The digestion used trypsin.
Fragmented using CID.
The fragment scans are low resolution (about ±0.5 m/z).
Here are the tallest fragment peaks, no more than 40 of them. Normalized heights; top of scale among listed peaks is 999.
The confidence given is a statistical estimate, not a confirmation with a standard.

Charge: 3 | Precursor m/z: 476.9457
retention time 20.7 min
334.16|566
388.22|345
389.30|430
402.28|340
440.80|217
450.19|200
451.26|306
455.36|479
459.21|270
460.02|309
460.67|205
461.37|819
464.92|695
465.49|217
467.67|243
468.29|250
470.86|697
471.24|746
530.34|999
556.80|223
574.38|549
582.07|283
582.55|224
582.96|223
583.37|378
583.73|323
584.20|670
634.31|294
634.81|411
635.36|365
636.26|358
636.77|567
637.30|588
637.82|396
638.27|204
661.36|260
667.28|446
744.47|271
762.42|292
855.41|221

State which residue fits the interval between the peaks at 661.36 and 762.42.
Gap 101.06: threonine (T), residue mass 101.05.

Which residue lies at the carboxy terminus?
Arginine, i.e. R.

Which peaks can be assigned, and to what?
530.34: y4
461.37: b2
471.24: precursor-H2O³⁺
334.16: y5²⁺ or a1
574.38: b3
667.28: y5
402.28: y3
762.42: b5
744.47: b5-H2O
661.36: b4
855.41: y7
450.19: b6²⁺

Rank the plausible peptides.
(tmtpro)-GVLSTHQNIR
Estimated probability: 99%

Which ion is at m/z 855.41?
m/z 855.41 is labelled y7, which refers to the last 7 residues (STHQNIR), charge 1+.

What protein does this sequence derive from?
Malonate--CoA ligase ACSF3, mitochondrial (ACSF3, Q4G176), residues 211 to 220.

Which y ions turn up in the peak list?
y3, y4, y5 and y7.